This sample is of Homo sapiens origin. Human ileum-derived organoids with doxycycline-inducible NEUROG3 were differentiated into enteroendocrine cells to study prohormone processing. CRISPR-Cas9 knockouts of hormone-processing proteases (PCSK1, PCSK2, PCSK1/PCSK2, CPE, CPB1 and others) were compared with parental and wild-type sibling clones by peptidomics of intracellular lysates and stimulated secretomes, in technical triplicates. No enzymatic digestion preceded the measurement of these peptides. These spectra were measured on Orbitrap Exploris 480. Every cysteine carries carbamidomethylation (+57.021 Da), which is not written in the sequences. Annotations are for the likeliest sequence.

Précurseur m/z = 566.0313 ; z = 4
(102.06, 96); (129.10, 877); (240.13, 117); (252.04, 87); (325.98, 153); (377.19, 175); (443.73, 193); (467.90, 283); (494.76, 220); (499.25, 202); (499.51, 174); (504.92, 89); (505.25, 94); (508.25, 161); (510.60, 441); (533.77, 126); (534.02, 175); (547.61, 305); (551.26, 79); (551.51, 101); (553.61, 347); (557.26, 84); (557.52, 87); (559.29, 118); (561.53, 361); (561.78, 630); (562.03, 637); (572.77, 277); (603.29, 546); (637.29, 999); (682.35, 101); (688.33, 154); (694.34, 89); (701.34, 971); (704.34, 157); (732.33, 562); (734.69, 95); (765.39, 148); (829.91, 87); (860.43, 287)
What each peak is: 102.06 is imm. E; 377.19 is b_3; 443.73 is y_8++; 467.90 is y_12+++; 494.76 is b_8++; 508.25 is y_9++; 510.60 is y_13+++; 553.61 is y_14+++; 559.29 is b_9++; 561.53 is parent-H2O++++; 561.78 is parent-NH3++++; 562.03 is parent-NH3++++ iso1; 572.77 is y_10++; 603.29 is b_5; 637.29 is y_11++; 688.33 is b_11++; 701.34 is y_12++; 704.34 is a_6; 732.33 is b_6; 765.39 is y_13++; 829.91 is y_14++; 860.43 is b_7
Matches:
* RGYPEEKKEEEGSANRRPE, strong
Modified residues: none
Elemental formula: C93H149N31O35
Monoisotopic mass: 2260.0832 Da
Error: +5.7 ppm
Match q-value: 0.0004
Protein match: Chromogranin-A (CHGA, P10645)
Taxon: Homo sapiens